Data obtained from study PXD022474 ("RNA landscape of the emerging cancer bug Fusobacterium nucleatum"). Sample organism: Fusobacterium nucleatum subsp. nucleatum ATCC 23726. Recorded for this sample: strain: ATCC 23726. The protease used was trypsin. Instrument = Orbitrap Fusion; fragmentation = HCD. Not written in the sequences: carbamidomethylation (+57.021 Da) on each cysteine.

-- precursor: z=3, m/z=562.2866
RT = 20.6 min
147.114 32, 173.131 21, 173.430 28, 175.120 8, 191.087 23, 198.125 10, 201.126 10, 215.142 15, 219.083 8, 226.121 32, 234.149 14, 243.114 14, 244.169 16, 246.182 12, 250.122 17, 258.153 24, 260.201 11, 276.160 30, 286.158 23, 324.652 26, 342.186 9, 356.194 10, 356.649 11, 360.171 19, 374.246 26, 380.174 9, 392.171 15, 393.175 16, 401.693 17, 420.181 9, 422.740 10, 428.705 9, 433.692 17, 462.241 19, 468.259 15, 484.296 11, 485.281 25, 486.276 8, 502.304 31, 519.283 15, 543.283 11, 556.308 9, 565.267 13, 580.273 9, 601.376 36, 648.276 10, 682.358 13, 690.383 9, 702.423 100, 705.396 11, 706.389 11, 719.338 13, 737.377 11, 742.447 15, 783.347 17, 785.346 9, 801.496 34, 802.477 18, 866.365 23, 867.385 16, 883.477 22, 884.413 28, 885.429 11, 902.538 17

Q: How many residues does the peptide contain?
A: Number of residues: 16.

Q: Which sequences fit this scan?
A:
- M[Oxidation]AGQHGNATVTVQNLK (99%)

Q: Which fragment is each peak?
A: y6+ at 702.42, y5+ at 601.38, y7+ at 801.50, y1+ at 147.11, y4+ at 502.30, y3+ at 374.25, y4-NH3+ at 485.28, b9-H2O+ at 866.37, a2+ at 191.09, y8+ at 902.54, b9-H2O++ at 433.69, b8+ at 783.35, b8++ at 392.17, internal-GNA at 243.11, y4-H2O+ at 484.30, y2+ at 260.20, y13++ at 705.40, b7++ at 356.65, internal-GQHG at 380.17, b2+ at 219.08

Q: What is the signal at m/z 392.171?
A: Ion b8++ is the peak at m/z 392.171: the first 8 residues (MAGQHGNA), charge 2+.

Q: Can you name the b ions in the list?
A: b2, b7 and b8.

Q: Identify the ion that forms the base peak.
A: The m/z 702.423 peak is y6+, meaning the last 6 residues (TVQNLK), charge 1+.

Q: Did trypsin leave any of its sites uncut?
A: The peptide contains none.